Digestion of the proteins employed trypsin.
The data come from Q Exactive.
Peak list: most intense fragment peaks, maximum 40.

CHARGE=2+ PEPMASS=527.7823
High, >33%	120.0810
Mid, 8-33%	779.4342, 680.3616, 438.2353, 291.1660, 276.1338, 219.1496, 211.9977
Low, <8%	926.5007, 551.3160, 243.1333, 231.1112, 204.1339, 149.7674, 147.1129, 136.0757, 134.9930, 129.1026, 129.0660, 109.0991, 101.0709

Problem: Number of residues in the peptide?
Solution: 10 residues in total.

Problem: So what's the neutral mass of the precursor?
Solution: The expression (m/z − 1.00728) × 2 evaluates to 1053.550 Da.

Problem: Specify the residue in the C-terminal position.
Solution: Lysine, i.e. K.

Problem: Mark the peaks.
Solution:
| m/z | ion |
|---|---|
| 147.1129 | y1 +K |
| 204.1339 | y2 +G |
| 291.1660 | y3 +S |
| 438.2353 | y4 +F |
| 551.3160 | y5 +I |
| 680.3616 | y6 +E |
| 779.4342 | y7 +V |
| 926.5007 | y8 +F |
| 129.0660 | b2 +GA |
| 276.1338 | b3 +F |
| 129.1026 | y1-H2O |
| 101.0709 | a2 |
| 243.1333 | int. EI |
| 120.0810 | imm(F) |

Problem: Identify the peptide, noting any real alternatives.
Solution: GAFVEIFSGK
ID confidence: high, 99%

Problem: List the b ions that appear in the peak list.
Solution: b2 and b3.